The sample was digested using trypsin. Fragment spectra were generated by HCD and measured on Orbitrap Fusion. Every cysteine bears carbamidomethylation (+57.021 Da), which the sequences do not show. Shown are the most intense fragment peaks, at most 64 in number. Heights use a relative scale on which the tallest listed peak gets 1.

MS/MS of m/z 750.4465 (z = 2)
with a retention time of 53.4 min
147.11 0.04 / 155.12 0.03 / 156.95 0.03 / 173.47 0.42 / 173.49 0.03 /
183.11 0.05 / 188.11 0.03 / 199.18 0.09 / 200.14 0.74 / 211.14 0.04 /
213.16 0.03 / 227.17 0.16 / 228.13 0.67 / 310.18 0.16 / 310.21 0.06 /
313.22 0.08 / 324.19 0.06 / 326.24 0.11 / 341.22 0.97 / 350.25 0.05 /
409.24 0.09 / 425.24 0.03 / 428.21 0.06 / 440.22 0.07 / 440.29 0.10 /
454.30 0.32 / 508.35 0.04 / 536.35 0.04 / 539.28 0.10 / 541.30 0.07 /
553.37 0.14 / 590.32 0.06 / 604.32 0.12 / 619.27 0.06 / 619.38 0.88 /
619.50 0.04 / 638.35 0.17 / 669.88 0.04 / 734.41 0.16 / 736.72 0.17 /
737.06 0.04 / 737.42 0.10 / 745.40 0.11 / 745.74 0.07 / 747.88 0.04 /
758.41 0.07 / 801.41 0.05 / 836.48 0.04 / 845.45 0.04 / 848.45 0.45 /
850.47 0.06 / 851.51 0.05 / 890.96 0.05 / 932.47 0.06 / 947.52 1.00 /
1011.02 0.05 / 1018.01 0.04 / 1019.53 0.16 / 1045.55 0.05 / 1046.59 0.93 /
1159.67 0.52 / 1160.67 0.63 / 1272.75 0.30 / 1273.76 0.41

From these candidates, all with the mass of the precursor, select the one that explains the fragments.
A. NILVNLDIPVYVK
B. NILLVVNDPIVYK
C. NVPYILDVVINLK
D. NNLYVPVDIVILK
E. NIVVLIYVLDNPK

NILLVVNDPIVYK, option B.

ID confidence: 99%
What each peak is: 147.11 -> y1 | 199.18 -> int(IL-CO) | 200.14 -> a2 | 211.14 -> int(PI) | 213.16 -> int(LV) | 227.17 -> int(IL) | 228.13 -> b2 | 310.18 -> y2 | 310.21 -> int(PIV) | 313.22 -> a3 | 324.19 -> b3-NH3 | 326.24 -> int(LLV) | 341.22 -> b3 | 409.24 -> y3 | 425.24 -> int(DPIV) | 454.30 -> b4 | 536.35 -> b5-NH3 | 553.37 -> b5 | 619.38 -> y5 | 734.41 -> y6 | 848.45 -> y7 | 947.52 -> y8 | 1046.59 -> y9 | 1159.67 -> y10 | 1160.67 -> y10 iso1 | 1272.75 -> y11 | 1273.76 -> y11 iso1